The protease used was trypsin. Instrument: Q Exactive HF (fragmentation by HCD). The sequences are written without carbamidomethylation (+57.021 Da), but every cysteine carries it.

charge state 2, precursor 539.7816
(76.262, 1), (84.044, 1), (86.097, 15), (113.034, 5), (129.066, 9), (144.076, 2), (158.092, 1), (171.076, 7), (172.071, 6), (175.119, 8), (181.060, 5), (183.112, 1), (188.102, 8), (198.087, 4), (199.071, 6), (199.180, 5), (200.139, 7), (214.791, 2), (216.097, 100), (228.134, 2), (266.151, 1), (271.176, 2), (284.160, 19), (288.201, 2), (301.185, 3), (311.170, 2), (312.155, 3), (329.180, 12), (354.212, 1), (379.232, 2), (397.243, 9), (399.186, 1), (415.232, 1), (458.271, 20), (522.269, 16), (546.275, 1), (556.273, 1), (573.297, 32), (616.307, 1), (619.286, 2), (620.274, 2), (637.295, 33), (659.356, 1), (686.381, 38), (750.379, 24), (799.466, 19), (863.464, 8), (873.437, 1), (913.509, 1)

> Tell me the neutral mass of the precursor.
1077.549 Da, the result of (m/z minus 1.00728) times 2.

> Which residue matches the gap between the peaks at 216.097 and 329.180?
The gap comes to 113.083. The residue that fits is leucine or isoleucine (L/I), residue mass 113.084.

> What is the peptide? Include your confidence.
TNIIDSM[+15.9949]LR (prob. 0.99)

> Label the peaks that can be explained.
216.097 b2 | 686.381 y6-CH4SO | 637.295 y5 | 573.297 y5-CH4SO | 750.379 y6 | 458.271 y4-CH4SO | 799.466 y7-CH4SO | 522.269 y4 | 86.097 immonium L/I | 329.180 b3 | 175.119 y1 | 863.464 y7 | 188.102 a2 | 200.139 int NI-CO | 199.071 b2-NH3 | 198.087 b2-H2O | 312.155 b3-NH3 | 301.185 a3 | 288.201 y2 | 619.286 y5-H2O | 228.134 int NI | 271.176 y2-NH3 | 311.170 b3-H2O | 620.274 y5-NH3 | 913.509 y8-CH4SO | 158.092 y1-NH3

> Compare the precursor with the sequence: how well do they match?
That is an error of -0.2 ppm, since the calculated m/z is 539.7817.

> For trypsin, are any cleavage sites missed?
No, none.

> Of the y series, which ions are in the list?
y1, y2, y4, y5, y6 and y7.

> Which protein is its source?
Retinal guanylyl cyclase 2 (GUCY2F, O02740, Bos taurus), residues 818 to 826; number of other genes with the same peptide: 2.